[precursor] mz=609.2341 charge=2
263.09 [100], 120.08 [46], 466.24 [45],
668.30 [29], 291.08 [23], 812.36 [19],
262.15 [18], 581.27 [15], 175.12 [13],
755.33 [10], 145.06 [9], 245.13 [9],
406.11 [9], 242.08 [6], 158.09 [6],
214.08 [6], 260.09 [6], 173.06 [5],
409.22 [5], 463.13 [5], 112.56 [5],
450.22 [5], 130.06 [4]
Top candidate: C[+39.9949]FDGSSDGFSR - 75%
Interpreted peaks:
120.08: F immonium
145.06: GS internal
158.09: y1-NH3
173.06: DG internal
175.12: y1
242.08: DGS-H2O internal
245.13: y2-NH3
260.09: DGS internal
262.15: y2
263.09: a2
291.08: b2
406.11: b3
409.22: y3
463.13: b4
466.24: y4
581.27: y5
668.30: y6
755.33: y7
812.36: y8

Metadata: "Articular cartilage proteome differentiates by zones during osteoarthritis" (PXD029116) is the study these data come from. Organism of origin: Homo sapiens. Sample details: material: articular cartilage; extract: superficial zone. Enzyme: trypsin. Instrument used: Q Exactive.